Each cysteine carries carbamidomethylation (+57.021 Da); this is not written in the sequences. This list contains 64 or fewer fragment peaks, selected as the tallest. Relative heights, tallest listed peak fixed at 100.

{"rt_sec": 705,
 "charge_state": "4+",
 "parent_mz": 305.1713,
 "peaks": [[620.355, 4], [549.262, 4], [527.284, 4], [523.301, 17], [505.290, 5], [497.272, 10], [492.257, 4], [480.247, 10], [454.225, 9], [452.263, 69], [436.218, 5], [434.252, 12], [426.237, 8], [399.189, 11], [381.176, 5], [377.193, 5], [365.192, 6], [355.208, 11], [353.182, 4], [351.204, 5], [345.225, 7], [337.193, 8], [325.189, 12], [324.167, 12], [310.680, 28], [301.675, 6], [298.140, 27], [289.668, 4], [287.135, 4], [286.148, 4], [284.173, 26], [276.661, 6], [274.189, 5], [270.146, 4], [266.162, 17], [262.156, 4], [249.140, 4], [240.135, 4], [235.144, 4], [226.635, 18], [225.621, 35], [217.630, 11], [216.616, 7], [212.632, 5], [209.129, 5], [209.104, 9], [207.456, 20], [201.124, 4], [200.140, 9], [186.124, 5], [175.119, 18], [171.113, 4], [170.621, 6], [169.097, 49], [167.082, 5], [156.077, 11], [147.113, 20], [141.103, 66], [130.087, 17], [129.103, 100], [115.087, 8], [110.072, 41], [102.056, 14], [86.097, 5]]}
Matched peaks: 102.056 imm(E), 110.072 imm(H), 129.103 y1-H2O+, 130.087 y1-NH3+, 147.113 y1+, 200.140 b2+, 207.456 y6+++, 226.635 y4++, 240.135 b5-H2O++, 249.140 b5++, 262.156 y5++, 266.162 y2-H2O+, 270.146 int TPA, 284.173 y2+, 298.140 int PAE, 310.680 y6++, 351.204 b4-NH3+, 355.208 y3+, 377.193 int APAH, 399.189 int PAET, 426.237 int KPAE, 434.252 y4-H2O+, 452.263 y4+, 480.247 b5-NH3+, 497.272 b5+, 523.301 y5+, 527.284 b11-H2O++, 620.355 y6+
Potential peptides:
  AKPAETPAPAHK: 0.99
PTMs: none
Molecular formula: C54H88N16O16
Matched intensity: 59%
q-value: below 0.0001
Precursor neutral mass: 1216.656 Da

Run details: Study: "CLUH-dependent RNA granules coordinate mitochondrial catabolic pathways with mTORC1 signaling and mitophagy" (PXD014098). Taxon: Mus musculus. Conditions of this sample: material: primary hepatocytes; genotype: liver-specific Cluh knockout. Digestion protease: trypsin. Acquired on Q Exactive with HCD.